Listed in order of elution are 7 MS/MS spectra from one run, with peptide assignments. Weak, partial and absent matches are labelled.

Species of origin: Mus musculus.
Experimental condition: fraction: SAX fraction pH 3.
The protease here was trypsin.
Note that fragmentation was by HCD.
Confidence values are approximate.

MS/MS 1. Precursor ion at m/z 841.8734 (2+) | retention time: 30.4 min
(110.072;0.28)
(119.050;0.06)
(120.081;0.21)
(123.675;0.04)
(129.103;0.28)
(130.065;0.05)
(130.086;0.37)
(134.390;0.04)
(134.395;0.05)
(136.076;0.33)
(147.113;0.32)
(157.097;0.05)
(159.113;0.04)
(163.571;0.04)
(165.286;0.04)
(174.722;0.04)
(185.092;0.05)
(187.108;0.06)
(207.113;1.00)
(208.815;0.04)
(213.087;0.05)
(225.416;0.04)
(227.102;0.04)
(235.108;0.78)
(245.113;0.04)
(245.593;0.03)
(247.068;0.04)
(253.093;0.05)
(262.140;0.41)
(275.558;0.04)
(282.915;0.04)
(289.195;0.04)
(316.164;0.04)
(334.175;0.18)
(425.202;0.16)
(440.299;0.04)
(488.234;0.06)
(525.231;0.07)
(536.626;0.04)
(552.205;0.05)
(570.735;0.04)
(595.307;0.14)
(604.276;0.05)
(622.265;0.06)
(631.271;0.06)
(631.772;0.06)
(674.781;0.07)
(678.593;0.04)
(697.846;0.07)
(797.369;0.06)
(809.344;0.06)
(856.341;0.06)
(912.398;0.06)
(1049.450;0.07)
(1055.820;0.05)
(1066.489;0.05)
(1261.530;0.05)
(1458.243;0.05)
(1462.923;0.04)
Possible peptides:
* SFVSPDHDSDGLYDK isolated at M+1 (prob. 99%)
Elemental formula: C73H104N18O28 | Intensity explained: 81% | Neutral mass: 1681.732 Da (M+1 peak)
Interpreted peaks: 147.11 is y1 | 262.14 is y2 | 425.20 is y3 | 595.31 is y5 | 797.37 is y7 | 912.40 is y8 | 1049.45 is y9 | 525.23 is y9++ | 1261.53 is y11 | 631.27 is y11++ | 674.78 is y12++ | 235.11 is b2 | 334.18 is b3 | 129.10 is y1-H2O | 130.09 is y1-NH3 | 245.11 is y2-NH3 | 622.27 is y11-H2O++ | 316.16 is b3-H2O | 207.11 is a2 | 157.10 is int SP-CO | 159.11 is int VS-CO | 185.09 is int SP | 187.11 is int VS | 213.09 is int PD | 253.09 is int DH | 552.21 is int PDHDS | 110.07 is immonium H | 120.08 is immonium F | 136.08 is immonium Y | 631.77 is y11++ M+1

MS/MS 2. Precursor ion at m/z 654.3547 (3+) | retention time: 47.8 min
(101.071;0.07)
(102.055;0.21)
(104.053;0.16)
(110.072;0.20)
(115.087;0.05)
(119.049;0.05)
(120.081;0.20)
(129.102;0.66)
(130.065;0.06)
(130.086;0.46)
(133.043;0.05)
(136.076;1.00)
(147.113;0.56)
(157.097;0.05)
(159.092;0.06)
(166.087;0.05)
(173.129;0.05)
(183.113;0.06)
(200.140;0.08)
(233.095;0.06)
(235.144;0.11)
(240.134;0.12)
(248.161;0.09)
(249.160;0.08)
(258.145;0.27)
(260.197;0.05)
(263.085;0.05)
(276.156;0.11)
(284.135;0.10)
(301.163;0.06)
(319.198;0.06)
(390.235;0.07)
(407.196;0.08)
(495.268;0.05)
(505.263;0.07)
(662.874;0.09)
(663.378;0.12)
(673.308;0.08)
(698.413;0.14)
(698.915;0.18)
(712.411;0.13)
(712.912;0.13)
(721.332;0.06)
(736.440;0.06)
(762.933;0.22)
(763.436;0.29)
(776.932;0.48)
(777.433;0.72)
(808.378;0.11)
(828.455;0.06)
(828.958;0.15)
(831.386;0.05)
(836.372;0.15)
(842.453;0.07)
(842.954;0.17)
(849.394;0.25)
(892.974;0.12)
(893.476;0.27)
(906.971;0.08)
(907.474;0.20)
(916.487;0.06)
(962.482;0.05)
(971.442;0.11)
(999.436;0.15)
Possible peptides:
* SGRVAQSILRQAGVEMEK isolated at M+2 (prob. 90%)
Elemental formula: C81H143N27O27S | Intensity explained: 48% | Neutral mass: 1960.042 Da (M+2 peak)
Interpreted peaks: 147.11 is y1 | 276.16 is y2 | 407.20 is y3 | 301.16 is b3 | 662.87 is b13++ | 712.41 is b14++ | 776.93 is b15++ | 842.45 is b16++ | 906.97 is b17++ | 129.10 is y1-H2O | 130.09 is y1-NH3 | 258.15 is y2-H2O | 284.14 is b3-NH3 | 101.07 is immonium Q | 102.06 is immonium E | 104.05 is immonium M | 663.38 is b13++ M+1 | 712.91 is b14++ M+1 | 777.43 is b15++ M+1 | 842.95 is b16++ M+1 | 907.47 is b17++ M+1

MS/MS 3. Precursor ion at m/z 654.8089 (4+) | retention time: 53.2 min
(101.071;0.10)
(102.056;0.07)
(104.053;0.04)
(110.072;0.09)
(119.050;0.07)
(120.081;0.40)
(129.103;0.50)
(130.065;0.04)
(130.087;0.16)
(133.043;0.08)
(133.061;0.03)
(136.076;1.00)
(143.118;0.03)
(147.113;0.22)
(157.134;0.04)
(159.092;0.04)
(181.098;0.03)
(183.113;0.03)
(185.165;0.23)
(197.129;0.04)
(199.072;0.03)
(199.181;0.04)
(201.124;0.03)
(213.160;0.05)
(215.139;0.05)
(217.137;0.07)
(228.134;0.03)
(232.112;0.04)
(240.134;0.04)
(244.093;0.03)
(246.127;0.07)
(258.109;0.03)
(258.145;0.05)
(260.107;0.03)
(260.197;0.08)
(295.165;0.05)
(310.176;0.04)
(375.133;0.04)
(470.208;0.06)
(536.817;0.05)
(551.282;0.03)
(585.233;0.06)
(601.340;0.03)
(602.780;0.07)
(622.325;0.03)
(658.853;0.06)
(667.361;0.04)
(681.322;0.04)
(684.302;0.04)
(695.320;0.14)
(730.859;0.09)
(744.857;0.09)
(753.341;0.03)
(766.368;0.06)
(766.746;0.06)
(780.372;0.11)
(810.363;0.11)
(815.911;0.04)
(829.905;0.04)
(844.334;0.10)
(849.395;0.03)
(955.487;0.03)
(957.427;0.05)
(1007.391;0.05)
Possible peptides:
* KLAGQRFTAVEDQYYC[+57.0215]VDC[+57.0215]YK isolated at M+2 (prob. 99%)
Elemental formula: C115H172N30O36S2 | Intensity explained: 56% | Neutral mass: 2615.206 Da (M+2 peak)
Interpreted peaks: 147.11 is y1 | 310.18 is y2 | 470.21 is y3 | 585.23 is y4 | 684.30 is y5 | 844.33 is y6 | 1007.39 is y7 | 536.82 is b10++ | 601.34 is b11++ | 658.85 is b12++ | 129.10 is y1-H2O | 130.09 is y1-NH3 | 232.11 is int C[+57.0215]V-CO | 244.09 is int DQ | 260.11 is int C[+57.0215]V | 375.13 is int C[+57.0215]VD | 101.07 is immonium Q | 102.06 is immonium E | 120.08 is immonium F | 133.04 is immonium C(cam) | 136.08 is immonium Y

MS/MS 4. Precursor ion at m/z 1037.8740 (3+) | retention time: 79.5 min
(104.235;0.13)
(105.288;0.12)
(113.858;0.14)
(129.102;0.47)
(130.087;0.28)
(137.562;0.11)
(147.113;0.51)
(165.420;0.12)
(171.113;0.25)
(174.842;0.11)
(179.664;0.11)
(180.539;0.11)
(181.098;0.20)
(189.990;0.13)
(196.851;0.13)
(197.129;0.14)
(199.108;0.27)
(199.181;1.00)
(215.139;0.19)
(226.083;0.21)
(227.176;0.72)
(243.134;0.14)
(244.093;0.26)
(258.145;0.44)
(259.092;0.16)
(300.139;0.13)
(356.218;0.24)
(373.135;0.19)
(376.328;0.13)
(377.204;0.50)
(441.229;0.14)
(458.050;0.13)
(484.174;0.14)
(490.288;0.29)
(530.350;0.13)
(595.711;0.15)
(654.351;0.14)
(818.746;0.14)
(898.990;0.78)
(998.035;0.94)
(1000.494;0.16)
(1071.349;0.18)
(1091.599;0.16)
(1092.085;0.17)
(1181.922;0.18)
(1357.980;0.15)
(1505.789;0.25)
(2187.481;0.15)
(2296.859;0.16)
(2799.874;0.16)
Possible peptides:
* LLEENEAMSVPTPSPAPVRSISTVDLTEK isolated at M+1 (prob. 90%)
Elemental formula: C134H224N34O48S | Intensity explained: 66% | Neutral mass: 3110.600 Da (M+1 peak)
Interpreted peaks: 147.11 is y1 | 377.20 is y3 | 490.29 is y4 | 898.99 is y17++ | 998.04 is y19++ | 227.18 is b2 | 356.22 is b3 | 129.10 is y1-H2O | 130.09 is y1-NH3 | 258.15 is y2-H2O | 199.18 is a2 | 171.11 is int PT-CO | 181.10 is int PT-H2O | 197.13 is int VP | 199.11 is int PT | 215.14 is int LT | 226.08 is int EN-H2O | 243.13 is int LE | 244.09 is int EN | 259.09 is int EE | 373.14 is int EEN

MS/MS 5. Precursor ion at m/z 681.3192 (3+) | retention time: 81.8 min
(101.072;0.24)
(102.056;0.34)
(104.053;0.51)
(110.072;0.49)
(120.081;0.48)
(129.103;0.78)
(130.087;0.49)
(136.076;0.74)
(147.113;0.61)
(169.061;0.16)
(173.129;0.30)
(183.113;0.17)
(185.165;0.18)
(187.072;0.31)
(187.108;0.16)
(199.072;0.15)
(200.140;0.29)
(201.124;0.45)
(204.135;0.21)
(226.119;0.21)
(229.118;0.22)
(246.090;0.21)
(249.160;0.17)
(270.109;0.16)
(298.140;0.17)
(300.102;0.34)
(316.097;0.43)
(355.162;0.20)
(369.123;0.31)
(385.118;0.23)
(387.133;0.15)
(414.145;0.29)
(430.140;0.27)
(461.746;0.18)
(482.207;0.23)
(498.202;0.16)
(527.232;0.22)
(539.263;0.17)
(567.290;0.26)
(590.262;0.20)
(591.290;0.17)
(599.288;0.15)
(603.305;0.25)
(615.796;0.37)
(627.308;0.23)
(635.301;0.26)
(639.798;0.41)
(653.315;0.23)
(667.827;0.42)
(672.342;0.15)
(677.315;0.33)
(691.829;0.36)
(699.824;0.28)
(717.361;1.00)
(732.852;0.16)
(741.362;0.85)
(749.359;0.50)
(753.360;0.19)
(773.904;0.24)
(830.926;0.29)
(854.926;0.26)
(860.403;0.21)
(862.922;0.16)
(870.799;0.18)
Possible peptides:
* EGMNIVEAM[+15.9949]ERFGSRN[+0.9840]GK (prob. 55%)
* EGM[+15.9949]NIVEAMERFGSRN[+0.9840]GK (prob. 35%)
The doubt is over which residue is modified.
Neutral mass: 2040.936 Da
Interpreted peaks for the first candidate: 147.11 is y1 | 204.14 is y2 | 461.75 is y8++ | 635.30 is y11++ | 699.82 is y12++ | 749.36 is y13++ | 862.92 is y15++ | 187.07 is b2 | 129.10 is y1-H2O | 130.09 is y1-NH3 | 187.11 is y2-NH3 | 603.31 is y11-CH4SO++ | 667.83 is y12-CH4SO++ | 717.36 is y13-CH4SO++ | 830.93 is y15-CH4SO++ | 169.06 is b2-H2O | 300.10 is b3-H2O | 414.15 is b4-H2O | 527.23 is b5-H2O | 102.06 is a1 | 104.05 is immonium M | 120.08 is immonium F

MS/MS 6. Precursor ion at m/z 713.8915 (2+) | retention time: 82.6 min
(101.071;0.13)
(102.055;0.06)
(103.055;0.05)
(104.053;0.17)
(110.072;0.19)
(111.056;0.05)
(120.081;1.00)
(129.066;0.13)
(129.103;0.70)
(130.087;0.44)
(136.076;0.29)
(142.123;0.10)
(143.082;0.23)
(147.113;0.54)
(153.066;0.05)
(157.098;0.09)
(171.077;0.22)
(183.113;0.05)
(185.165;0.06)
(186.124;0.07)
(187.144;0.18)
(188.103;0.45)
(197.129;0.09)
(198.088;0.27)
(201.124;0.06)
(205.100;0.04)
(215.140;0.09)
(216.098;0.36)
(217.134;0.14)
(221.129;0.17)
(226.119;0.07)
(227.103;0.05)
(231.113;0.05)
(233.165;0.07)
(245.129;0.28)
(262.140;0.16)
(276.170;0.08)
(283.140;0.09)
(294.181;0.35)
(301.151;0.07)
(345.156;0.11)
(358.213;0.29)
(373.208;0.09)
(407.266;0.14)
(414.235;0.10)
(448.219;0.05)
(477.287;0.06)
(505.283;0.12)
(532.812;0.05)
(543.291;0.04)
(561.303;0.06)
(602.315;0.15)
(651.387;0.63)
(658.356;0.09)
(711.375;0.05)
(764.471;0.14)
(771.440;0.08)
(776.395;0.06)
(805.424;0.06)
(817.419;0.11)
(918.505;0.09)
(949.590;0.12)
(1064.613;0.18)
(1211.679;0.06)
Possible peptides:
* NTFN[+0.9840]GKLPFLFK (prob. 99%)
Elemental formula: C70H103N15O17 | Intensity explained: 64% | Neutral mass: 1425.768 Da
Interpreted peaks: 147.11 is y1 | 294.18 is y2 | 407.27 is y3 | 651.39 is y5 | 764.47 is y6 | 949.59 is y8 | 1064.61 is y9 | 532.81 is y9++ | 1211.68 is y10 | 216.10 is b2 | 776.40 is b7 | 129.10 is y1-H2O | 130.09 is y1-NH3 | 276.17 is y2-H2O | 198.09 is b2-H2O | 345.16 is b3-H2O | 188.10 is a2 | 186.12 is int GK | 217.13 is int PF-CO | 245.13 is int PF | 301.15 is int N[+0.9840]GK | 358.21 is int LPF | 414.24 is int N[+0.9840]GKL | 448.22 is int FN[+0.9840]GK | 505.28 is int PFLF | 120.08 is immonium F

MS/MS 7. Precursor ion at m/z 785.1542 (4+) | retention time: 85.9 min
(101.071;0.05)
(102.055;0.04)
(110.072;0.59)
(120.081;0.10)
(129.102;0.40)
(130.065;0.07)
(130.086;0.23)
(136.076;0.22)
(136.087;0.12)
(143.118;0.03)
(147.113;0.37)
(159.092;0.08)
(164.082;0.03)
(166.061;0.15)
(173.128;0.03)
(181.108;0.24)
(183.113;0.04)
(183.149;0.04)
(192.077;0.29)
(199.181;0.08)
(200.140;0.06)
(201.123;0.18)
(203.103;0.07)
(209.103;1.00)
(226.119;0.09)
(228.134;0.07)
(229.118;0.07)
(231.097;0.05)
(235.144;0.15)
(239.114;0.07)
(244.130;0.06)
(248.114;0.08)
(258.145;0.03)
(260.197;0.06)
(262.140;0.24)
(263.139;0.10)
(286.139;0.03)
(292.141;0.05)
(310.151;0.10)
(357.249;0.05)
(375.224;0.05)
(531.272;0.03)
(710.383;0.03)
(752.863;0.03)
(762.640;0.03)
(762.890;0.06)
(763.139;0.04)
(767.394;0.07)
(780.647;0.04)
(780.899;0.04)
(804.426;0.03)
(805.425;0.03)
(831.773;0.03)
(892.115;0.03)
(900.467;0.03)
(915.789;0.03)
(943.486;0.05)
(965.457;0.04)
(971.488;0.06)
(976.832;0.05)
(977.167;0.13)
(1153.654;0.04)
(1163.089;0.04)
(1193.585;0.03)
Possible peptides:
* AHTEGSTVVRPLLHEFVSDRETWNIDK isolated at M+1 (prob. 60%)
Neutral mass: 3136.588 Da (M+1 peak)
Interpreted peaks: 147.11 is y1 | 262.14 is y2 | 375.22 is y3 | 531.27 is y8++ | 976.83 is y25+++ | 209.10 is b2 | 310.15 is b3 | 129.10 is y1-H2O | 130.09 is y1-NH3 | 244.13 is y2-H2O | 292.14 is b3-H2O | 805.43 is b15-H2O++ | 181.11 is a2 | 780.65 is precursor-NH3++++ | 173.13 is int TV-CO | 183.11 is int TV-H2O | 200.14 is int NI-CO | 201.12 is int TV | 203.10 is int TE-CO | 228.13 is int NI | 229.12 is int ID | 231.10 is int TE | 239.11 is int HT | 102.06 is immonium E | 110.07 is immonium H | 120.08 is immonium F | 159.09 is immonium W | 780.90 is precursor-NH3++++ M+1 | 977.17 is y25+++ M+1